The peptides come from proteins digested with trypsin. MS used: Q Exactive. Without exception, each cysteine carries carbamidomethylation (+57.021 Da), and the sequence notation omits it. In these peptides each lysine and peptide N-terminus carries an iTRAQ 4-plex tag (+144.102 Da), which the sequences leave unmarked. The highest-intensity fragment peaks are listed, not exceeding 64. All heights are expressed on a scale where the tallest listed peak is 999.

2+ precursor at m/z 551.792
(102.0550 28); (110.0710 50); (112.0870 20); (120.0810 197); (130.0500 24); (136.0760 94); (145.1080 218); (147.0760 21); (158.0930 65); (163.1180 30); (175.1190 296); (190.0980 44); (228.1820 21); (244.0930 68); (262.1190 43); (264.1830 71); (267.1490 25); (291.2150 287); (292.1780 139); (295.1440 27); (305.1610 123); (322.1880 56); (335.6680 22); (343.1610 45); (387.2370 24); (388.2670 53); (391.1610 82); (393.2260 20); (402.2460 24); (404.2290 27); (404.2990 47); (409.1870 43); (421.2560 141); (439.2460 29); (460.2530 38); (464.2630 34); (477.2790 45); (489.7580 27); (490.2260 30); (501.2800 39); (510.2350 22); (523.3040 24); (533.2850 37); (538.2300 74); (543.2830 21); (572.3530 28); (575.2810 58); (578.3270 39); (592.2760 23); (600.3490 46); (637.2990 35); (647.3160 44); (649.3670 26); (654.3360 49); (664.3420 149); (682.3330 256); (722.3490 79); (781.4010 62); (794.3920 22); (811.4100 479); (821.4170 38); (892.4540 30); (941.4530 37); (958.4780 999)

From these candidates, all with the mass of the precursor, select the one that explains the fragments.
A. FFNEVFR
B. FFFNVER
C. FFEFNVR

Candidate A, FFNEVFR. The matched b and y ions number 9 for A, 5 for B and 5 for C.

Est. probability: 0.99
Labelled peaks:
102.0550,imm. E
112.0870,imm. R-NH3
120.0810,imm. F
145.1080,tag ion
158.0930,y1-NH3
175.1190,y1
244.0930,int(NE)
262.1190,int(FN)
264.1830,a1
292.1780,b1
305.1610,y2-NH3
322.1880,y2
343.1610,int(NEV)
391.1610,int(FNE)
404.2290,y3-NH3
421.2560,y3
439.2460,b2
543.2830,precursor-NH3²⁺
647.3160,y5-NH3
654.3360,a4
664.3420,y5
682.3330,b4
781.4010,b5
811.4100,y6